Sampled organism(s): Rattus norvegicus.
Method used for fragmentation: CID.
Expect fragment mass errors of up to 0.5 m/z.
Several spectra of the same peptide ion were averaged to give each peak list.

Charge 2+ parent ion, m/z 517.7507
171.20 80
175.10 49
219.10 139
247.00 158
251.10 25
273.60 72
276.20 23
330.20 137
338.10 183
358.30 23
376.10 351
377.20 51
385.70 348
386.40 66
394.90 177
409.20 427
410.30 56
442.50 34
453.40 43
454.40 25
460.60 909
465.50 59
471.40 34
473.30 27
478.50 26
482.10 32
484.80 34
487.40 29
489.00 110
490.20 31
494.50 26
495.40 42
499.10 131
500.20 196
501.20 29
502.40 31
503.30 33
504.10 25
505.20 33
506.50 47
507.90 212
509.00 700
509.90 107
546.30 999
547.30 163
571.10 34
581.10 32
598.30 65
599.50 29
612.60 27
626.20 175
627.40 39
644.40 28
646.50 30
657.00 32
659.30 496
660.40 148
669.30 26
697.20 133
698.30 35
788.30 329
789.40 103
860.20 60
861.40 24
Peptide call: FVEIHFNE (prob. 85%)
Modified residues: none
Chemical formula: C49H67N11O14
Calculated monoisotopic mass: 1033.4869 Da
Share of listed intensity explained: 56%
Backbone bonds with an ion: 4 of 7
Labelled peaks:
546.30,y(4)
509.00,p-H2O++
659.30,y(5)
409.20,y(3)
376.10,b(3)
788.30,y(6)
394.90,y(6)++
626.20,b(5)
547.30,y(4) iso1
247.00,b(2)
660.40,y(5) iso1
219.10,a(2)
330.20,y(5)++
489.00,b(4)
789.40,y(6) iso1
410.30,y(3) iso1
377.20,b(3) iso1